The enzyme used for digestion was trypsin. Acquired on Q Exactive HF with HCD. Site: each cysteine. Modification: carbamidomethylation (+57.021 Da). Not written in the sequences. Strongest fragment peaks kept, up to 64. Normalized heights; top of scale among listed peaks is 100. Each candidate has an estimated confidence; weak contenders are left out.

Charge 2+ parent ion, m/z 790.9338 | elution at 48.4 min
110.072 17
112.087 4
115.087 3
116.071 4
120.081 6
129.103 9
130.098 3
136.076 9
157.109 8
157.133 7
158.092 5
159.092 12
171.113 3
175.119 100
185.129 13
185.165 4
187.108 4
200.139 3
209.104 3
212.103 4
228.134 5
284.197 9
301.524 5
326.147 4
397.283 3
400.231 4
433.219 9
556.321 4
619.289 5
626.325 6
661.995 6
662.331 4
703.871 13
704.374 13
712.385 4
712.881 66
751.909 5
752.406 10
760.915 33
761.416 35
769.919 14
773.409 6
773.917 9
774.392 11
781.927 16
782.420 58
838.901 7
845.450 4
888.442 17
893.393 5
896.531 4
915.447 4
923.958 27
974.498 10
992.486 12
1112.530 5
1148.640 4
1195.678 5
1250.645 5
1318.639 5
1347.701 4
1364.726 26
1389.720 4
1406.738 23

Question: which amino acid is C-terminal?
Arginine, i.e. R.

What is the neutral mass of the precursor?
Result 1579.853 Da; calc: (m/z − 1.00728) × 2.

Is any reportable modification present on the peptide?
None to report.

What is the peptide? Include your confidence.
RFEGELLEYLRR
Match confidence: confident

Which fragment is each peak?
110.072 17 n/a
112.087 4 imm R-NH3
115.087 3 n/a
116.071 4 n/a
120.081 6 imm F
129.103 9 n/a
130.098 3 n/a
136.076 9 imm Y
157.109 8 y1-H2O
157.133 7 n/a
158.092 5 y1-NH3
159.092 12 n/a
171.113 3 n/a
175.119 100 y1
185.129 13 n/a
185.165 4 n/a
187.108 4 n/a
200.139 3 n/a
209.104 3 n/a
212.103 4 n/a
228.134 5 n/a
284.197 9 n/a
301.524 5 n/a
326.147 4 n/a
397.283 3 n/a
400.231 4 n/a
433.219 9 b3
556.321 4 n/a
619.289 5 b5
626.325 6 n/a
661.995 6 n/a
662.331 4 n/a
703.871 13 b11^2
704.374 13 y11-NH3^2
712.385 4 n/a
712.881 66 y11^2
751.909 5 n/a
752.406 10 n/a
760.915 33 n/a
761.416 35 n/a
769.919 14 n/a
773.409 6 n/a
773.917 9 n/a
774.392 11 n/a
781.927 16 precursor-H2O^2
782.420 58 precursor-NH3^2
838.901 7 n/a
845.450 4 b7
888.442 17 n/a
893.393 5 n/a
896.531 4 n/a
915.447 4 n/a
923.958 27 n/a
974.498 10 b8
992.486 12 n/a
1112.530 5 n/a
1148.640 4 y9
1195.678 5 n/a
1250.645 5 b10
1318.639 5 n/a
1347.701 4 n/a
1364.726 26 n/a
1389.720 4 b11-NH3
1406.738 23 b11